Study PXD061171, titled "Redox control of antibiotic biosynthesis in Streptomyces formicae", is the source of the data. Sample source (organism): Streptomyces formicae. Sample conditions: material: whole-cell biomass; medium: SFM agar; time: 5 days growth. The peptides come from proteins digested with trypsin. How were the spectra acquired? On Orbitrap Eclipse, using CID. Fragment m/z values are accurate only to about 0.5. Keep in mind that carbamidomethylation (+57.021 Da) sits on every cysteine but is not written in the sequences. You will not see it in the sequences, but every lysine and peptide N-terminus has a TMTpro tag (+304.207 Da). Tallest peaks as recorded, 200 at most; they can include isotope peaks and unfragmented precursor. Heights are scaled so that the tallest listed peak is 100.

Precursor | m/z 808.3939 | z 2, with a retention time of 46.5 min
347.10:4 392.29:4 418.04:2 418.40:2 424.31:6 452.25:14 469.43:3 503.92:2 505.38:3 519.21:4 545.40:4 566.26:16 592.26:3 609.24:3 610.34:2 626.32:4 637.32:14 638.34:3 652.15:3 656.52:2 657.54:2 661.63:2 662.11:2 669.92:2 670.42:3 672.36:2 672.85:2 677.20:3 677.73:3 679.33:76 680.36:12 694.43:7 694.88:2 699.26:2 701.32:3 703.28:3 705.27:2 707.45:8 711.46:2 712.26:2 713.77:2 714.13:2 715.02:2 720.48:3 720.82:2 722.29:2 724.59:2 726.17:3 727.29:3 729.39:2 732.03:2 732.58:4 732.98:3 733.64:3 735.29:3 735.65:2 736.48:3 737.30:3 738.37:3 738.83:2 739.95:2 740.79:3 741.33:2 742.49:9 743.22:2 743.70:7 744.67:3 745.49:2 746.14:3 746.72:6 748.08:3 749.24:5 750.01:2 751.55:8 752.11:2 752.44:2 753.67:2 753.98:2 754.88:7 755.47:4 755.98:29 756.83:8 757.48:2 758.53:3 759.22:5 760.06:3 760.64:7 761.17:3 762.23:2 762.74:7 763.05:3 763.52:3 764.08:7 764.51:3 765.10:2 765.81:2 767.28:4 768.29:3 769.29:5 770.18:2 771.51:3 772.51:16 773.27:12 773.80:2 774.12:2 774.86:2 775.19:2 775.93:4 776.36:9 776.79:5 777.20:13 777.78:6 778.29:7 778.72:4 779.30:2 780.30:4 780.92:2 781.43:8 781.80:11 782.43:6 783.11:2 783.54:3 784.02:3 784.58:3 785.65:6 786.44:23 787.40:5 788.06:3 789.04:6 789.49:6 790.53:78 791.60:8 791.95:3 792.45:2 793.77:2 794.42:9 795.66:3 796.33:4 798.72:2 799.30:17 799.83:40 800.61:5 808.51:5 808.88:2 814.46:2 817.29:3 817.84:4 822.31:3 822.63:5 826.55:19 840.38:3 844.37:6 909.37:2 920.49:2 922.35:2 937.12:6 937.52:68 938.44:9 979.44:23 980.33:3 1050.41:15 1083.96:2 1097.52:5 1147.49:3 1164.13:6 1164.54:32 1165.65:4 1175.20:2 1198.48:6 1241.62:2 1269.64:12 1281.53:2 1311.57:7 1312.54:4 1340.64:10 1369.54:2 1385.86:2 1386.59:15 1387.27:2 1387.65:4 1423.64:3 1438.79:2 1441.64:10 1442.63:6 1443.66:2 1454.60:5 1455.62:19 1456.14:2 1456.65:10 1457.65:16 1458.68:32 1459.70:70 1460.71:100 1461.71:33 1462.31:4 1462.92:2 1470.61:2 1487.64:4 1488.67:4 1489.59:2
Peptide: FNAGQDCTAATR
Conf.: high
PTMs: only the fixed ones
Chemical formula: C60[13C]7H107N19[15N]2O23S
Calculated mass: 1614.7745 Da
Intensity explained: 29%
Bonds covered: 10 of 11
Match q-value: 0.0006
Observed mass: 1614.773 Da
Specificity: one end was not made by the enzyme
Order taken from the database: Q5-D6
Annotated peaks:
- a1, 424.31
- b1, 452.25
- y5, 519.21
- b2, 566.26
- b3, 637.32
- b3 isotope, 638.34
- y6, 679.33
- y6 isotope, 680.36
- b4, 694.43
- y7-H2O, 776.36
- y7 or a5, 794.42
- precursor-H2O(2+), 799.83
- b6, 937.52
- b6 isotope, 938.44
- y9, 979.44
- y9 isotope, 980.33
- y10, 1050.41
- b7, 1097.52
- y11-NH3, 1147.49
- y11, 1164.54
- y11 isotope, 1165.65
- b8, 1198.48
- b9, 1269.64
- b10, 1340.64
- b11-H2O, 1423.64
- b11, 1441.64
- b11 isotope, 1442.63